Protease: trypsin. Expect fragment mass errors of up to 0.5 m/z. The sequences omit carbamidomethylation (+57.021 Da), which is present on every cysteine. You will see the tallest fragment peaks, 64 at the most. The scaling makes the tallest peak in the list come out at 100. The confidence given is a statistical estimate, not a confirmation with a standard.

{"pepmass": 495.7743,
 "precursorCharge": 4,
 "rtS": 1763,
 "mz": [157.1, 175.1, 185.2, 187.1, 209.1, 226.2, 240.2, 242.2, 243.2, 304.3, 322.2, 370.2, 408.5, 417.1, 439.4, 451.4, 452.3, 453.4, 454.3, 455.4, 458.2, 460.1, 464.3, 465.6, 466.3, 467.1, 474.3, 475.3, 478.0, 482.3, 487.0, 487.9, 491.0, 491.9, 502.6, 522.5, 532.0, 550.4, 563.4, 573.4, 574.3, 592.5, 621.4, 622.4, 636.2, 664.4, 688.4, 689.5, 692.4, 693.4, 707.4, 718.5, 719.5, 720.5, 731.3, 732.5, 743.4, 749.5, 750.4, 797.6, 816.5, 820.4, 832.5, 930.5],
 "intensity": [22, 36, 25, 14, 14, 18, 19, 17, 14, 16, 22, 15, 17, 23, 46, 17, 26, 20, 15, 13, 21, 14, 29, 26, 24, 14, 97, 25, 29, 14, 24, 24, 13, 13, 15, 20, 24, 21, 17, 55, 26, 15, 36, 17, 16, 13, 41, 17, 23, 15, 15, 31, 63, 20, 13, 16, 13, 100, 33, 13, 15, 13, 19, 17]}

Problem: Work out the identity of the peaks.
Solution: 157.1 (y1-18) | 175.1 (y1) | 304.3 (y2) | 370.2 (b3-17) | 474.3 (y4) | 475.3 (y4 isotope) | 522.5 (y9^2) | 573.4 (y5) | 574.3 (y5 isotope) | 636.2 (y11^2) | 688.4 (y6) | 689.5 (y6 isotope) | 797.6 (y14^2) | 816.5 (y7) | 820.4 (b7-18) | 930.5 (y8)

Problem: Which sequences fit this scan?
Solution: EEKPPEKVINKDVGIER
Conf.: 99%

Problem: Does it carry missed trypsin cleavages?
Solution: After K7 and K11; 2 in total.

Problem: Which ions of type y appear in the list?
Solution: y1, y2, y4, y5, y6, y7, y8, y9, y11 and y14.